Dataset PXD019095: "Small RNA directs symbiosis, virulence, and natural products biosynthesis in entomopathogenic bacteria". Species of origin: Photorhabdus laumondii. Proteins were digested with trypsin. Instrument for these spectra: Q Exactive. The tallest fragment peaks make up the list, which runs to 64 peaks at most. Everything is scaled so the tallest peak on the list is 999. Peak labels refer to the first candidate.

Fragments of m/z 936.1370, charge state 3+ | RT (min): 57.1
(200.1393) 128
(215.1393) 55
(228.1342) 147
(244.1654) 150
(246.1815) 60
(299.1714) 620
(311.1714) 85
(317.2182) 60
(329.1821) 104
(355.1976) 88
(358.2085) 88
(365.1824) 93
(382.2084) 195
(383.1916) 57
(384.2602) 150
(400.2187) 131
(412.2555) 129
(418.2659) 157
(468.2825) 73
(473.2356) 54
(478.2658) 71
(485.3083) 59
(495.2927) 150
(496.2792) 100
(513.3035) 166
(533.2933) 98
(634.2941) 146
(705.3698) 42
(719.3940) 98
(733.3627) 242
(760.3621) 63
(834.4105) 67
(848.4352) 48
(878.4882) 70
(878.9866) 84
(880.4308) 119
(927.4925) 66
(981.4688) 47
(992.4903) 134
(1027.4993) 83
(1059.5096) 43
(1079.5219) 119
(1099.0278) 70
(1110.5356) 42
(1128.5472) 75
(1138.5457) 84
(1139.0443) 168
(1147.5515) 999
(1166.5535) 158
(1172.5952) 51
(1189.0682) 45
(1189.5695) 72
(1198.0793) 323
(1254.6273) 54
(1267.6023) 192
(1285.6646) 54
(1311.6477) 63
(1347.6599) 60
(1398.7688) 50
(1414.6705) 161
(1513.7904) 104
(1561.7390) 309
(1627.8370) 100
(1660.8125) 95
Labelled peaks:
y2+ +VK	246.1815
y3+ +A	317.2182
y4+ +T	418.2659
y5+ +D	533.2933
y7+ +SV	719.3940
y8+ +E	848.4352
y10+ +GS	992.4903
y11+ +S	1079.5219
y12+ +S	1166.5535
y13+ +T	1267.6023
y14+ +F	1414.6705
y15+ +F	1561.7390
y16+ +V	1660.8125
y21++	1099.0278
y22++ +P	1147.5515
y23++ +T	1198.0793
y24++ +L	1254.6273
y25++ +N	1311.6477
b3+ +IAN	299.1714
b4+ +L	412.2555
b5+ +T	513.3035
y22-H2O++	1138.5457
y22-NH3++	1139.0443
y23-H2O++	1189.0682
y23-NH3++	1189.5695
b5-H2O+	495.2927
b5-NH3+	496.2792
a4+	384.2602
a5+	485.3083
int NL-CO	200.1393
int LT	215.1393
int NL	228.1342
int NLT-H2O	311.1714
int NLT	329.1821
int PGDL	383.1916
int ANLT	400.2187
int PGDLNH	634.2941
Best hit: IANLTPGDLNHVFFTSSGSESVDTAVK
Estimated confidence: 99%
Elemental formula: C123H192N32O43
Mass error: +2.5 ppm
Matched intensity: 72%
From protein: Aminotransferase class III-fold pyridoxal phosphate-dependent enzyme (GPY51_20275, A0A6L9JP25)